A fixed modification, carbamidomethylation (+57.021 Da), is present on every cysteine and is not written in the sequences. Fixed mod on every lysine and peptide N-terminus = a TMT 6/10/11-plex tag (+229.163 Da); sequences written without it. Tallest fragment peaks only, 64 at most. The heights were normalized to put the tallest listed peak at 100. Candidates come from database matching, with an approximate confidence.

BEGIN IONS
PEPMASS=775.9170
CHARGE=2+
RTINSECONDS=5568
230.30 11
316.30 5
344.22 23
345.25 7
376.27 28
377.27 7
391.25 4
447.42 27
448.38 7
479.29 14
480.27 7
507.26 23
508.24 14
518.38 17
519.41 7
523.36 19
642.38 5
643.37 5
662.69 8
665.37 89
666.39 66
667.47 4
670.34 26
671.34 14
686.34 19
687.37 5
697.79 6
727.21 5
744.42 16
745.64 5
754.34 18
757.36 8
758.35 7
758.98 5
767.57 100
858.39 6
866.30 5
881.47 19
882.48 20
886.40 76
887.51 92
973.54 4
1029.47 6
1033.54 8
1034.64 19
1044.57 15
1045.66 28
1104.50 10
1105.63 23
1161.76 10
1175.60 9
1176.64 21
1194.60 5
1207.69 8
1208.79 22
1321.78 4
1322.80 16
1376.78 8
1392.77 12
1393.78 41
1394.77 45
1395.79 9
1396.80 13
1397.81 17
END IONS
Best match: NYYTDFAAK
Reliability: near certain
Mods: only the fixed ones | Calculated mass: 1549.8182 Da | Matched intensity: 38% | Bonds covered: 7 of 8 | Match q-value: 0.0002 | Species: Paratrimastix pyriformis | Neutral mass: 1549.819 Da | Stretches of unproven order: T4-D5
Matched peaks: a1 at 316.30 | b1 at 344.22 | y1 at 376.27 | y1 isotope at 377.27 | y2 at 447.42 | y2 isotope at 448.38 | a2 at 479.29 | b2 at 507.26 | y3 at 518.38 | y3 isotope at 519.41 | a3 at 642.38 | y4 at 665.37 | b3 at 670.34 | b3 isotope at 671.34 | b4-NH3 at 754.34 | a5 at 858.39 | y6 at 881.47 | b5 at 886.40 | b6 at 1033.54 | y7 at 1044.57 | b7 at 1104.50 | b8 at 1175.60 | y8 at 1207.69

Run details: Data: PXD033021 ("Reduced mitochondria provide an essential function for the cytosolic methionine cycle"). The sample originates from Paratrimastix pyriformis. Sample conditions: material: cells; tmt channels: differential centrifugation subcellular fractions (LOPIT). Protease: trypsin. Acquired on Orbitrap Fusion with CID. Low-resolution MS/MS; allow 0.5 m/z on fragment masses.